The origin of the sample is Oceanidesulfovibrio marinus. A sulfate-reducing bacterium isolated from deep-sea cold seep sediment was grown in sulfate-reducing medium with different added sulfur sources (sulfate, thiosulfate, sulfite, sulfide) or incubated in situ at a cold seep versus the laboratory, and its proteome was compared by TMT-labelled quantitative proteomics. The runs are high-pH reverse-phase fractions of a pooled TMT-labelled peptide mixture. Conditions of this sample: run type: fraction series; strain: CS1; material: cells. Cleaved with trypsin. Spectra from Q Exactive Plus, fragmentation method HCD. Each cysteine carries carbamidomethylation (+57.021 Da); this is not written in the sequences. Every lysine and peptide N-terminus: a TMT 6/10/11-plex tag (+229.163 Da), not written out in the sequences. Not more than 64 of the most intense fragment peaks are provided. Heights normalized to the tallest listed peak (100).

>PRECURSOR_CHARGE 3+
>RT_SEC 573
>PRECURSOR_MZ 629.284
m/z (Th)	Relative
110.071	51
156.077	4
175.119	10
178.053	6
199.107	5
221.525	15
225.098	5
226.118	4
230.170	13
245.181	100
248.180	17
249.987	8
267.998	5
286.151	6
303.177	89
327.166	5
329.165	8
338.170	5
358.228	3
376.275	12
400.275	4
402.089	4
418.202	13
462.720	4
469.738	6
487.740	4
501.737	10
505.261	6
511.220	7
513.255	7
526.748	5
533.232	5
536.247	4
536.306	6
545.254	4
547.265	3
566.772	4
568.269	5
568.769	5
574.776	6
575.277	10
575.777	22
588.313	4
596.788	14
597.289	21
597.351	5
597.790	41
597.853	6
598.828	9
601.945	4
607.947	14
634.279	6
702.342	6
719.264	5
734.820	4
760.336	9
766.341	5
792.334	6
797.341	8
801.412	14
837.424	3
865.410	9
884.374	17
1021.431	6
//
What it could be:
1) GAM(+15.99)CTVHSYTN(+0.98)DQR: 0.99
Formula: C73[13C]4H121N22[15N]O28S2; Intensity explained: 43%; Backbone bonds with an ion: 11 of 13; Protein's organism: Oceanidesulfovibrio marinus; Neutral mass: 1884.830 Da; Order not shown by the fragments: G1-A2, C4-T5
What each peak is:
  110.07 imm. H
  175.12 y1
  230.17 cleaved tag
  286.15 y2-NH3
  303.18 y2
  358.23 b2
  418.20 y3
  501.74 b7++
  505.26 b3
  511.22 y8++
  533.23 y4
  536.25 b8-H2O++
  545.25 b8++
  607.95 p-CH4SO+++
  634.28 y5
  702.34 b5-CH4SO
  734.82 b11++
  766.34 b5
  792.33 b12++
  797.34 y6
  801.41 b6-CH4SO
  865.41 b6
  884.37 y7
  1021.43 y8